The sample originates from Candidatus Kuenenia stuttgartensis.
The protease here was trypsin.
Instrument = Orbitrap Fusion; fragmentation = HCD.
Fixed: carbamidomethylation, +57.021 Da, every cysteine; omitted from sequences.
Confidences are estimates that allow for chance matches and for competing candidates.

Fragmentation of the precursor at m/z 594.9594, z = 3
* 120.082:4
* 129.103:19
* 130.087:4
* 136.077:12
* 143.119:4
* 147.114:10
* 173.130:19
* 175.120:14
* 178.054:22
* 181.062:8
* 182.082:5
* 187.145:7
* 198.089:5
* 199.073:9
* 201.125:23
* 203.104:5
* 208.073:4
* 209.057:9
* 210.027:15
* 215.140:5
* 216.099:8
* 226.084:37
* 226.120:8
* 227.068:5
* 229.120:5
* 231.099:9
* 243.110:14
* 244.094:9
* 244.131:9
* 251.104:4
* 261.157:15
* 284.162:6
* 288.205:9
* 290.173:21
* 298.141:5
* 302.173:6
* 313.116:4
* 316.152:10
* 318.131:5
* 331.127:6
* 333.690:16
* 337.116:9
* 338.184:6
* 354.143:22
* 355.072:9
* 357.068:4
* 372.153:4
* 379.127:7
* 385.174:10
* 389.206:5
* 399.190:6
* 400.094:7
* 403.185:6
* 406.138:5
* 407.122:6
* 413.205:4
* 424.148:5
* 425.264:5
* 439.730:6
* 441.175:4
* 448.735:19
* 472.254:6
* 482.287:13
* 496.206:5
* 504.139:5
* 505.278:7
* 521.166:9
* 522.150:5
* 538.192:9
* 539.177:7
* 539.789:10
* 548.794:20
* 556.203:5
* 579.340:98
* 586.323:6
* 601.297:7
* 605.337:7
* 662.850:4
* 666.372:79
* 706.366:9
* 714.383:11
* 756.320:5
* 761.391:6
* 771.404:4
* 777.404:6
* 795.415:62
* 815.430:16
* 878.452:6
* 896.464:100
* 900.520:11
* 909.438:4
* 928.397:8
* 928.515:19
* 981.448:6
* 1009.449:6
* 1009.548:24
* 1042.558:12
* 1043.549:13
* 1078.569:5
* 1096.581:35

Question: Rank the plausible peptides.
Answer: ENQSDISLTESPGHLR
ID confidence: confident, 99%

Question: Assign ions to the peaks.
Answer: int(IS-28) at 173.130; y1 at 175.120; int(LT-28) at 187.145; int(IS) at 201.125; int(TE-28) at 203.104; int(LT) at 215.140; a2 at 216.099; b2-18 at 226.084; b2-17 at 227.068; int(DI) at 229.120; int(TE) at 231.099; int(NQ) at 243.110; b2 at 244.094; int(SLT-18) at 284.162; y2 at 288.205; y5^2 at 290.173; int(SDI-18) at 298.141; int(SLT) at 302.173; int(QSD-18) at 313.116; int(SDI) at 316.152; int(TES) at 318.131; int(QSD) at 331.127; y6^2 at 333.690; b3-18 at 354.143; b3 at 372.153; y7-18^2 at 389.206; int(SDIS) at 403.185; y3 at 425.264; y8-18^2 at 439.730; b4-18 at 441.175; y8^2 at 448.735; y4 at 482.287; y9^2 at 505.278; y10-18^2 at 539.789; y10^2 at 548.794; b5-18 at 556.203; y5 at 579.340; y11^2 at 605.337; y12^2 at 662.850; y6 at 666.372; y13^2 at 706.366; b7-18 at 756.320; y14-18^2 at 761.391; y7-18 at 777.404; y7 at 795.415; y8-18 at 878.452; y8 at 896.464; y9 at 1009.548; y10-18 at 1078.569; y10 at 1096.581
Likely co-fragmented peptide: SRLDEITLNK (2+), giving y1 at 147.114; y2 at 261.157; b4 at 472.254; b5 at 601.297; b6 at 714.383; b7 at 815.430; b8 at 928.515; b9 at 1042.558